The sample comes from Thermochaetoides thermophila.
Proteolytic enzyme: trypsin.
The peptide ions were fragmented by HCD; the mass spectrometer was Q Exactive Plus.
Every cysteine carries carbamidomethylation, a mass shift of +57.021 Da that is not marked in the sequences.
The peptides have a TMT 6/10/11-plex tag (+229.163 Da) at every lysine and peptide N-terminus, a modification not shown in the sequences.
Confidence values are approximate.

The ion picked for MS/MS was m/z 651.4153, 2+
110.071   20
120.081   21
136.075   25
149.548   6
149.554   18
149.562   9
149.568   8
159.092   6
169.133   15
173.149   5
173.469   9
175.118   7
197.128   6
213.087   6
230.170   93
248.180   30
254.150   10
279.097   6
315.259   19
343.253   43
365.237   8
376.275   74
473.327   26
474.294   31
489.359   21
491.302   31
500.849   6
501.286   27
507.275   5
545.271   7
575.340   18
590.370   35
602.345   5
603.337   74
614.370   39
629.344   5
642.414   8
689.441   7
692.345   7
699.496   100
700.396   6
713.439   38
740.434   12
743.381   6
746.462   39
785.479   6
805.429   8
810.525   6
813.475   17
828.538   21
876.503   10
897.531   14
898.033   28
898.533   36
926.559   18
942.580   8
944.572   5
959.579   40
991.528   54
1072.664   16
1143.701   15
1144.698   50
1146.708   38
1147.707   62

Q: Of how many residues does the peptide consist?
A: Peptide length = 7 residues.

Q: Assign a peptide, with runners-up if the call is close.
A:
* LMEPLLK (99%)

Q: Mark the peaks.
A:
230.170  intact tag
315.259  a1
343.253  b1
376.275  y1
474.294  b2
489.359  y2
575.340  a3
603.337  b3
642.414  parent-H2O(2+)
699.496  y4
700.396  b4
785.479  a5
810.525  y5-H2O
813.475  b5
828.538  y5
926.559  b6
959.579  y6

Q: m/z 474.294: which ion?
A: mz=474.294; ion=b2; description=the first 2 residues (LM), charge 1+

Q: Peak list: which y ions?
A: y1, y2, y4, y5 and y6.

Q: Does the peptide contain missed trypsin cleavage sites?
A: No missed cleavages.

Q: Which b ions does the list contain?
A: b1, b2, b3, b4, b5 and b6.